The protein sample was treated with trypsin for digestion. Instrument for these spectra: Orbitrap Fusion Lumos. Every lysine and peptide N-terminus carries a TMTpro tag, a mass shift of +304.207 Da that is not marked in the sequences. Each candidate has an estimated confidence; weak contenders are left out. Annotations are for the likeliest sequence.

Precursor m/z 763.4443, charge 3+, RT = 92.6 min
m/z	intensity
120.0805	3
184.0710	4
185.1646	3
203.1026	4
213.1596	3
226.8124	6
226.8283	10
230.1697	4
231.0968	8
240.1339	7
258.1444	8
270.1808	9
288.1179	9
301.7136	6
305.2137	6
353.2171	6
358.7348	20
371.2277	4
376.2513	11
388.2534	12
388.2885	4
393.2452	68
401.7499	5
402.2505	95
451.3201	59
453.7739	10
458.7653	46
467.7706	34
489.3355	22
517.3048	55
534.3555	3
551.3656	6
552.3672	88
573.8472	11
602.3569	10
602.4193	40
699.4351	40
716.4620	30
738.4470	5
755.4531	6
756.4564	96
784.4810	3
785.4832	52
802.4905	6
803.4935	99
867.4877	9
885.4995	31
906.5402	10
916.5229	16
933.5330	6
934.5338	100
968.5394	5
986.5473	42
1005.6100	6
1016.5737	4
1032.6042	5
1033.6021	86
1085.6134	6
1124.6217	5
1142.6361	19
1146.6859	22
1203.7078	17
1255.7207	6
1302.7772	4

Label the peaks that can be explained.
451.3201: y1, 552.3672: y2, 699.4351: y3, 756.4564: y4, 885.4995: y5, 986.5473: y6, 1085.6134: y7, 1142.6361: y8, 1255.7207: y9, 376.2513: b1, 489.3355: b2, 602.4193: b3, 716.4620: b4, 803.4935: b5, 934.5338: b6, 1033.6021: b7, 1146.6859: b8, 1203.7078: b9, 1302.7772: b10, 534.3555: y2-H2O, 738.4470: y4-H2O, 867.4877: y5-H2O, 968.5394: y6-H2O, 1124.6217: y8-H2O, 785.4832: b5-H2O, 916.5229: b6-H2O, 1016.5737: b7-NH3, 906.5402: a6, 1005.6100: a7, 185.1646: internal VI-CO, 203.1026: internal TE-CO, 213.1596: internal VI, 231.0968: internal TE, 240.1339: internal GVT-H2O, 258.1444: internal GVT, 270.1808: internal VIG, 288.1179: internal TEG, 371.2277: internal IGVT, 120.0805: Imm-F, 305.2137: intact tag

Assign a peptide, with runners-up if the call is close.
ALLNSMVIGVTEGFTK (confidence 99%)

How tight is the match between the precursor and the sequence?
Theoretical m/z 763.4442; mass error +0.2 ppm.

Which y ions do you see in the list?
y1, y2, y3, y4, y5, y6, y7, y8 and y9.